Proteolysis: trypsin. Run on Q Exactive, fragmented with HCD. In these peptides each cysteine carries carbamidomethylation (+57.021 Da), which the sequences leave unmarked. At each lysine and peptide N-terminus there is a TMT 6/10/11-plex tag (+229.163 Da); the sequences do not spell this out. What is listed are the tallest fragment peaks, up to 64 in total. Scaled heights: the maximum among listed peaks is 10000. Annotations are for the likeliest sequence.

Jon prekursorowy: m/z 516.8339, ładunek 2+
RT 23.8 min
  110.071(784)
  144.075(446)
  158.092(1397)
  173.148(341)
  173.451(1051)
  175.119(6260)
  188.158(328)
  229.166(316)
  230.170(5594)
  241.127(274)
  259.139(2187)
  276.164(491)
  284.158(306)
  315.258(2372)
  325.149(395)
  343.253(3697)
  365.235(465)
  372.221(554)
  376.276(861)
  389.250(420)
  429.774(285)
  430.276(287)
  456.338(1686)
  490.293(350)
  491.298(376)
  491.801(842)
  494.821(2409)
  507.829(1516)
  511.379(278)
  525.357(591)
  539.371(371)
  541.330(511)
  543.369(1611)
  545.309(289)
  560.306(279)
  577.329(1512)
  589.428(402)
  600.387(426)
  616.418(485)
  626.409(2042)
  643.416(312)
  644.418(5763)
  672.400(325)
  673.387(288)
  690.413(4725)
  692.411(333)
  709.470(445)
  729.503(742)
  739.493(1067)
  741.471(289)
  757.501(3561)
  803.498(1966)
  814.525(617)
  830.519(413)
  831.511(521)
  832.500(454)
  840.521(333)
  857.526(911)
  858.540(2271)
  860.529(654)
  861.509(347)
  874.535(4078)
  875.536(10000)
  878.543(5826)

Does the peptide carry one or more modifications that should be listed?
No, there is none to report.

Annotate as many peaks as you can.
* 175.119 = y1
* 276.164 = y2
* 389.250 = y3
* 490.293 = y4
* 577.329 = y5
* 690.413 = y6
* 343.253 = b1
* 456.338 = b2
* 543.369 = b3
* 644.418 = b4
* 757.501 = b5
* 158.092 = y1-NH3
* 259.139 = y2-NH3
* 372.221 = y3-NH3
* 560.306 = y5-NH3
* 672.400 = y6-H2O
* 673.387 = y6-NH3
* 525.357 = b3-H2O
* 626.409 = b4-H2O
* 739.493 = b5-H2O
* 315.258 = a1
* 616.418 = a4
* 729.503 = a5
* 507.829 = parent-H2O++
* 230.170 = cleaved tag

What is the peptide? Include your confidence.
IISTLTR (prob. 95%) or LLTSLTR (prob. 5%)

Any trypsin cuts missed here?
Missed sites: 0.